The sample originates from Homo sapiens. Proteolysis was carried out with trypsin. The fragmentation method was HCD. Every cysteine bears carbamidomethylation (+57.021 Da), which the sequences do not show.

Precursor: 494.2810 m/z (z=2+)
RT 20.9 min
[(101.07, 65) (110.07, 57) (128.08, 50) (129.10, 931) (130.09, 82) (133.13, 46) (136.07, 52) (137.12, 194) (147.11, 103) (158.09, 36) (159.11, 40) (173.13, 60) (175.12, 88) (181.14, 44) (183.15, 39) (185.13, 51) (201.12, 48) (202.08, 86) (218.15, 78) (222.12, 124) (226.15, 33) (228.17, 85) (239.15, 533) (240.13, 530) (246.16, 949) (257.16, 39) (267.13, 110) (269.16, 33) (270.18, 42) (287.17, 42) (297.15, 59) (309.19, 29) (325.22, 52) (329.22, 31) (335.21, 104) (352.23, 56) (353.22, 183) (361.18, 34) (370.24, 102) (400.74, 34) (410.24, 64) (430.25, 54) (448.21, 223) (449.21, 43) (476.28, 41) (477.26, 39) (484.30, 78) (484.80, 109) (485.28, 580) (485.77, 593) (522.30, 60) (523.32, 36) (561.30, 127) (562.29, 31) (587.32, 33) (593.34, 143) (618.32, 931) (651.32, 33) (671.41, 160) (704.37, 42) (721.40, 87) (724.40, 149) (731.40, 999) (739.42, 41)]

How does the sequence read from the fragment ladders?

Charge 2+ and m/z 494.2810 put the neutral mass of the precursor at 986.547 Da.

y series, C-terminal residue first, counted from water plus a proton (19.018):
y1 175.12: +156.10 = R
y2 246.16: +71.04 = A
y3 361.18: +115.02 = D
y4 448.21: +87.03 = S
y5 561.30: +113.09 = L/I
y6 618.32: +57.02 = G
y7 731.40: +113.08 = L/I
Intact peptide (MH+) less the final y ion: 256.15 = a gap, perhaps K + Q

b ladder (N-terminus first), start = proton (1.007):
b2 257.16: +256.15 = a gap, perhaps K + Q
b3 370.24: +113.08 = L/I

These steps get as far as [256.15 Da]LGLSDAR, leaving the gaps open. Any L could be I.

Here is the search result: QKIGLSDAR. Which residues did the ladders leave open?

256.15 Da is QK, whose residues add up to 256.154.
Total: 986.551 Da calculated, 986.547 Da from the precursor.

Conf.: almost certain
Fragment annotation: y7 at 731.40 | y2 at 246.16 | y6 at 618.32 | p-NH3²⁺ at 485.77 | p-H2O²⁺ at 485.28 | b2-H2O at 239.15 | b2-NH3 at 240.13 | y4 at 448.21 | b3-NH3 at 353.22 | b7-H2O at 724.40 | y5 at 561.30 | b3 at 370.24 | y1 at 175.12 | a1 at 101.07 | b4-NH3 at 410.24 | int LS-CO at 173.13 | b3-H2O at 352.23 | y8²⁺ at 430.25 | int LS at 201.12 | b2 at 257.16 | y1-NH3 at 158.09 | b5-NH3 at 523.32 | y3 at 361.18